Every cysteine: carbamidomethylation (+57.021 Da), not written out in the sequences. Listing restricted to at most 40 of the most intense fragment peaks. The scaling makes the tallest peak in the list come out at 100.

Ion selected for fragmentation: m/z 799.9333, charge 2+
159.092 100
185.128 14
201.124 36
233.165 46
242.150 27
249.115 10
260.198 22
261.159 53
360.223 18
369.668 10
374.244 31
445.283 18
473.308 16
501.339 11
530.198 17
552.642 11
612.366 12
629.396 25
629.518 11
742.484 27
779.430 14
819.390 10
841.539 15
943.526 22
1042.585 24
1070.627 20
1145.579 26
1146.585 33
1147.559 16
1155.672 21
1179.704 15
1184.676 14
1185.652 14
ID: DIWNNDVIQQIIK (99%)
Elemental formula: C72H115N19O22; Monoisotopic mass: 1597.8464 Da; Explained intensity: 40%; Bonds covered: 7 of 12; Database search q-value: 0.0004
Peak labels: {"260.20": "y(2)", "501.34": "y(4)", "629.40": "y(5)", "742.48": "y(6)", "841.54": "y(7)", "1070.63": "y(9)", "1184.68": "y(10)", "612.37": "y(5)-NH3", "201.12": "a(2)", "530.20": "WNND internal", "159.09": "imm(W)"}

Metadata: Digestion was done with trypsin. Tandem mass spectra were obtained by HCD.